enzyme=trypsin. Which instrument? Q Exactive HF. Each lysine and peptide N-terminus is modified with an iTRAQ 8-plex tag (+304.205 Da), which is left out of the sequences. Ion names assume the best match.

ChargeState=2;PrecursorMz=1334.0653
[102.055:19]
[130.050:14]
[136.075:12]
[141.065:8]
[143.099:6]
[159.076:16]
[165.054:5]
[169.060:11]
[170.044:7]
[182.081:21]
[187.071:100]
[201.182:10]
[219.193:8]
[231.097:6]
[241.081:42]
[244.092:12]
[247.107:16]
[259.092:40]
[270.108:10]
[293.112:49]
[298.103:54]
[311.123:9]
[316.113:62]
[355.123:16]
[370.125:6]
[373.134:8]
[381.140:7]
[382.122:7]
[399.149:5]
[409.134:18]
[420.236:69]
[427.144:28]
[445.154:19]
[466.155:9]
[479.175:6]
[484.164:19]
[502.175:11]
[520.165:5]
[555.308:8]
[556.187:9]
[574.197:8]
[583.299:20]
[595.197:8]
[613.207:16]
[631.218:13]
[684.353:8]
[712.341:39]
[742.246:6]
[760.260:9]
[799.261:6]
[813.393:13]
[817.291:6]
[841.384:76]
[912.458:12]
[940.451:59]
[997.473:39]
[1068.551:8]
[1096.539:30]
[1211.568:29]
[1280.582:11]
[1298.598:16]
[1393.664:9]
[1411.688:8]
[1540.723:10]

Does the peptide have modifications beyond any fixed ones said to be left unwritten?
Nope.

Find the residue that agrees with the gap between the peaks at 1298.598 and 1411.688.
Peak-to-peak difference 113.090; matches leucine or isoleucine (L/I), residue mass 113.084.

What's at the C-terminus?
Tyrosine (Y).

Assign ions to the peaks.
* 102.055 = E immonium
* 136.075 = Y immonium
* 159.076 = internal EG-CO
* 169.060 = internal EG-H2O
* 182.081 = y1+
* 187.071 = internal EG
* 231.097 = internal EE-CO
* 241.081 = internal EE-H2O
* 244.092 = internal GEG
* 259.092 = internal EE
* 293.112 = y2-H2O+
* 298.103 = internal EGE-H2O
* 311.123 = y2+
* 316.113 = internal EGE
* 373.134 = internal EGEG
* 420.236 = b1+
* 445.154 = internal EGEE
* 479.175 = y4-H2O+
* 555.308 = a2+
* 583.299 = b2+
* 684.353 = a3+
* 712.341 = b3+
* 813.393 = a4+
* 841.384 = b4+
* 912.458 = a5+
* 940.451 = b5+
* 997.473 = b6+
* 1068.551 = a7+
* 1096.539 = b7+
* 1211.568 = b8+
* 1280.582 = b9-H2O+
* 1298.598 = b9+
* 1393.664 = b10-H2O+
* 1411.688 = b10+
* 1540.723 = b11+

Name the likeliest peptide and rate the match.
1) DYEEVGVDSIEGEGEEEGEEY | 99%